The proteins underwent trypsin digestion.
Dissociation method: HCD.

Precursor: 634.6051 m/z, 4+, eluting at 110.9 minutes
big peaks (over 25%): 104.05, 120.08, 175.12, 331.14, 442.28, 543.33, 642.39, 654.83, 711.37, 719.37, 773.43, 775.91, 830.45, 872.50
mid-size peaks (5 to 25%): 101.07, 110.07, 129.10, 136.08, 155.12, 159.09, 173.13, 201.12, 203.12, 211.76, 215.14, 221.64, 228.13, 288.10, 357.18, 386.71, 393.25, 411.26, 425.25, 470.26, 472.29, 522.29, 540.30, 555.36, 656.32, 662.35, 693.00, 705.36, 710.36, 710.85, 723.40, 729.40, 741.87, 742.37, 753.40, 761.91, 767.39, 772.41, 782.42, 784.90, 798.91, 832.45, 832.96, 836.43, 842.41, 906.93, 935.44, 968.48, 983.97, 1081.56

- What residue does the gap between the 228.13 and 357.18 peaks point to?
  The spacing of 129.05 matches glutamate (E), whose residue mass is 129.04.

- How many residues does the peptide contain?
  The peptide has 23 residues.

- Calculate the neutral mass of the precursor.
  2534.391 Da, obtained as 4 × (m/z − 1.00728).

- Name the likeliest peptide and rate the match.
  LNELLKEHSSTANIIVMSLPVAR (prob. 0.99)

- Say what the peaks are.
  442.28 = y4, 719.37 = b13²⁺, 775.91 = b14²⁺, 773.43 = y7, 872.50 = y8, 642.39 = y6, 104.05 = M immonium, 175.12 = y1, 228.13 = b2, 357.18 = b3, 555.36 = y5, 110.07 = H immonium, 201.12 = internal SL, 832.96 = b15²⁺ iso1, 710.85 = b13-NH3²⁺, 832.45 = b15²⁺, 470.26 = b4, 425.25 = y4-NH3, 767.39 = b14-NH3²⁺, 662.35 = b12²⁺, 221.64 = y4²⁺, 173.13 = internal SL-CO

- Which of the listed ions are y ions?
  y1, y4, y5, y6, y7 and y8.

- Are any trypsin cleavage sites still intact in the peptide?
  Yes; the enzyme missed 1, after K6.

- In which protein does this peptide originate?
  Solute carrier family 12 member 2 (Slc12a2, P55012, Mus musculus), residues 1145 to 1167 (shared; other genes: 2).

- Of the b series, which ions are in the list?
  b2, b3, b4, b12, b13, b14 and b15.